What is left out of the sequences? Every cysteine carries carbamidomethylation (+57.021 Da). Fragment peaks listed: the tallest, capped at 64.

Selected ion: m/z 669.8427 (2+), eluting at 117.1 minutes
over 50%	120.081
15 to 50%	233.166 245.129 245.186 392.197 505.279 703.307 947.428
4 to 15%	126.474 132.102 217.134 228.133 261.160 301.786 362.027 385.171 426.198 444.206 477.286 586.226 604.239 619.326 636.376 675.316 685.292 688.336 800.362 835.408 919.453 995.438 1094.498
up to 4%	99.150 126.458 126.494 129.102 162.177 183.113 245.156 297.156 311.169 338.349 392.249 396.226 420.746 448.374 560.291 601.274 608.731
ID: AGVTDCVPFFLL
Reliability: almost certain
Modifications: only the fixed ones | Chemical formula: C63H95N13O17S | Calculated mass: 1337.6690 Da | Precursor error: +1.4 ppm | Bond coverage: 8 of 11 | Protein: Hemerythrin-like domain-containing protein (SMACR_01557, A0A8S8ZWT3) | Residues: 230-241 | Precursor neutral mass: 1337.671 Da | Cleavage: one end was not made by the enzyme | Residues whose order the peaks leave open: A1-V3, T4-D5
Identified fragments:
132.102  y1 +L
245.186  y2 +L
392.249  y3 +F
636.376  y5 +PF
228.133  b3 +AGV
444.206  b5 +TD
604.239  b6 +C
703.307  b7 +V
800.362  b8 +P
947.428  b9 +F
1094.498  b10 +F
311.169  b4-H2O
426.198  b5-H2O
586.226  b6-H2O
685.292  b7-H2O
675.316  a7
217.134  internal-PF-CO
233.166  internal-FL-CO
245.129  internal-PF
261.160  internal-FL
392.197  internal-PFF
505.279  internal-PFFL
120.081  imm F

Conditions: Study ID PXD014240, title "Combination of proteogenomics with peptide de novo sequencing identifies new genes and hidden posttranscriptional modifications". The origin of the sample is Sordaria macrospora. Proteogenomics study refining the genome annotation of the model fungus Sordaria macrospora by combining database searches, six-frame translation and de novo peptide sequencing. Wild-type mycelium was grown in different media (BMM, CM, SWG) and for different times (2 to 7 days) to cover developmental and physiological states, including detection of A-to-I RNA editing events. Experimental condition: strain: R19027 (wild type); genotype: wild type; genome: PRJNA391581; material: mycelium; time: 7 days; medium: BMM liquid medium; method: trypsin digestion, pH 8. Peptides were generated by digestion with trypsin.